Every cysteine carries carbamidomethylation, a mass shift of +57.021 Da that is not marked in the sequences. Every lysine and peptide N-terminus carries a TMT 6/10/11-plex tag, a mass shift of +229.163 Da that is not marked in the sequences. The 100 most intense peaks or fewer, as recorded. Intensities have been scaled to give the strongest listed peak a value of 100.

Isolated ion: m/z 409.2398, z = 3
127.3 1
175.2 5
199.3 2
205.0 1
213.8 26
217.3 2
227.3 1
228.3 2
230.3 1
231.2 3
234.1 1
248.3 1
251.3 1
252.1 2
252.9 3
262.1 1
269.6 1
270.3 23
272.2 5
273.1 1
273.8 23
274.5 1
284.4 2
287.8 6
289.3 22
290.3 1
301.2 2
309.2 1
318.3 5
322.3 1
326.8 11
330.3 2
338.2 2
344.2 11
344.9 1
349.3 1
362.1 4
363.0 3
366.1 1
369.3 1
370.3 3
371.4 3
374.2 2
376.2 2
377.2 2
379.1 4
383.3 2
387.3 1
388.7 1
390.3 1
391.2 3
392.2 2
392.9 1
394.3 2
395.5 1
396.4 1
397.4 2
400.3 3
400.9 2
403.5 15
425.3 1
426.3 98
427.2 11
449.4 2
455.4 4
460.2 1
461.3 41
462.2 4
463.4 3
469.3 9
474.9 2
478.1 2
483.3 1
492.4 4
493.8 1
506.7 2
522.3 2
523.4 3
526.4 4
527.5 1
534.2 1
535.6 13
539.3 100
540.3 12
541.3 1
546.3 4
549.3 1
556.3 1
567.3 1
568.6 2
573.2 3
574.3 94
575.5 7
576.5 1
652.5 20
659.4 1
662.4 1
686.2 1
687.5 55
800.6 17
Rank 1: ACILLHNR 0.99
Modified residues: only the fixed ones
Formula: C50[13C]4H93N16[15N]O13S
Cleavages seen: 6 of 7
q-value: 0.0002
Organism: Paratrimastix pyriformis
Measured neutral mass: 1224.698 Da
Fragment ions:
y1+	175.2
y2+	289.3
y3+	426.3
y3++	213.8
y4+	539.3
y4++	270.3
y5+	652.5
y5++	326.8
b2+	461.3
b3+	574.3
b4+	687.5
b4++	344.2
b5+	800.6
b6++	469.3
b7++	526.4
y2-NH3+	272.2
y4-NH3+	522.3
a3+	546.3
parent-H2O+++	403.5
y3+ isotope	427.2
b2+ isotope	462.2
y4+ isotope	540.3
b3+ isotope	575.5

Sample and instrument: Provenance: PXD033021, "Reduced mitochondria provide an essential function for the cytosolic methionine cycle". The sample under study is from Paratrimastix pyriformis. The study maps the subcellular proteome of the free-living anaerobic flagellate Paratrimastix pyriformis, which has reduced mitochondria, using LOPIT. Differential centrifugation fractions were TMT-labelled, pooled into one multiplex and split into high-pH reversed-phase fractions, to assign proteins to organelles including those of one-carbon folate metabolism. Conditions of this sample: material: cells; tmt channels: differential centrifugation subcellular fractions (LOPIT). Proteolytic enzyme: trypsin. MS/MS on Orbitrap Fusion, fragmentation by CID. Fragment tolerance: 0.5 m/z.